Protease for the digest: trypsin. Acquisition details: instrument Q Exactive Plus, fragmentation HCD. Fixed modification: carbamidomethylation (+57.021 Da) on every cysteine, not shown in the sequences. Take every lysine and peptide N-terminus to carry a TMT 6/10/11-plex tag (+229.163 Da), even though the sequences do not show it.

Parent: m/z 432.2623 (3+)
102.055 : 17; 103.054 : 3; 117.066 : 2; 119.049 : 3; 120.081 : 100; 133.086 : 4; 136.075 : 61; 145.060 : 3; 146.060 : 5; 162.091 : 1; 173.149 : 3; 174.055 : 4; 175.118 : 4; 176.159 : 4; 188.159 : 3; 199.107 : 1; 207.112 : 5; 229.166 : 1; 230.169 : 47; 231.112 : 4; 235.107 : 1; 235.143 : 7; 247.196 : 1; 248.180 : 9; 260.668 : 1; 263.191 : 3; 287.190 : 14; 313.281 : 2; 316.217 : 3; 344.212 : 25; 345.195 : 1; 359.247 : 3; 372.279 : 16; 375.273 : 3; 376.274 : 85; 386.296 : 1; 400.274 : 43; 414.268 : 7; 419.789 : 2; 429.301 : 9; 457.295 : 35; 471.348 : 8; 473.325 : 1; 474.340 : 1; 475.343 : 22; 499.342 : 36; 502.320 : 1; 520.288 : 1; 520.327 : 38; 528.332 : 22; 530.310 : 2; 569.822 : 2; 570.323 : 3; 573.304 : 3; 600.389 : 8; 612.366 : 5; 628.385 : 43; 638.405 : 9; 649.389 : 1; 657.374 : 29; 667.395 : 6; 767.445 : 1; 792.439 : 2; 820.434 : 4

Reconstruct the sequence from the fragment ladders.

For precursor m/z 432.2623 and charge 3+: neutral mass 1293.765 Da.

The y series goes from the C-terminus, and its starting value is water plus a proton (19.018):
y1 376.274: +357.256 = K(+229.16)
y2 475.343: +99.069 = V
y3 638.405: +163.062 = Y
y4 767.445: +129.040 = E
Taking the last y ion from MH+ leaves 527.33 = a gap (residues unknown)

b series, N-terminal end first, starting from the mass of a proton (1.007):
b1 344.212: +343.205 = N with the terminal +229.16
b2 457.295: +113.083 = L/I
b3 528.332: +71.037 = A
b4 657.374: +129.042 = E
b5 820.434: +163.060 = Y
Mass difference, last b ion to MH+ minus H2O: 456.33 = possibly K(+229.16) + V (order not shown)

Result: NLAEYVK, 1293.770 Da (calculated). The steps do not tell L from I, so the letters chosen there are not shown by the ladders.

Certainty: 0.99
Peaks accounted for: 376.274 y1, 136.075 Imm-Y, 230.169 intact tag, 457.295 b2, 657.374 b4, 344.212 b1, 528.332 b3, 475.343 y2, 102.055 Imm-E, 638.405 y3, 429.301 a2, 820.434 b5, 316.217 a1, 359.247 y1-NH3, 792.439 a5, 767.445 y4